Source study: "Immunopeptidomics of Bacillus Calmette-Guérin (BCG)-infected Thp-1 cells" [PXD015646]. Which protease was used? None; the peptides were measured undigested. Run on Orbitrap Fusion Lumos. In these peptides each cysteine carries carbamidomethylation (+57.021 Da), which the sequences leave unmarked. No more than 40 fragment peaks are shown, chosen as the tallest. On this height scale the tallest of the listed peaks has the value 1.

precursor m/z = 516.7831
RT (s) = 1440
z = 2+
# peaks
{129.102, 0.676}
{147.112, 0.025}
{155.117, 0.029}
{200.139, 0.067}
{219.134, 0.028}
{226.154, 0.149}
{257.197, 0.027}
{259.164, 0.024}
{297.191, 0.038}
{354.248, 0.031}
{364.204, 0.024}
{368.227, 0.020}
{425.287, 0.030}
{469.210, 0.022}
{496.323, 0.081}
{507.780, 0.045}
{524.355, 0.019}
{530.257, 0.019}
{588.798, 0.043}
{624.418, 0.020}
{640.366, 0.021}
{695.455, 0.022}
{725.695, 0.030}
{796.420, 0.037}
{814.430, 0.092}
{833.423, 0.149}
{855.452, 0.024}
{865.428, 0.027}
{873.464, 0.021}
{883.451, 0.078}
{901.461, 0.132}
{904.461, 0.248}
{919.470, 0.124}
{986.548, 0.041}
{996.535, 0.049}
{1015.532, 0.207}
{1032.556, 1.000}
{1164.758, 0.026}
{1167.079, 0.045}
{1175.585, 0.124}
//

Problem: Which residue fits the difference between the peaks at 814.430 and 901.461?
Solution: The peaks are 87.031 apart, matching serine (S) with residue mass 87.032.

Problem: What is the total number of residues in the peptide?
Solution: 9 residues.

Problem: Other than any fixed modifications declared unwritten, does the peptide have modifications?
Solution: None.

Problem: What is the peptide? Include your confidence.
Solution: KAFRHSSSL
Estimated confidence: very high, 99%

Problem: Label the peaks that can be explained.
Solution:
ion	m/z
prec	1032.56
y8	904.46
y7	833.42
b8	901.46
b7	814.43
b8-H2O	883.45
b2	200.14
prec-H2O²⁺	507.78
b7-H2O	796.42
y2	219.13
b6²⁺	364.20
a8	873.46
b5	640.37
y5	530.26

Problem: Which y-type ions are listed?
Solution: y2, y5, y7 and y8.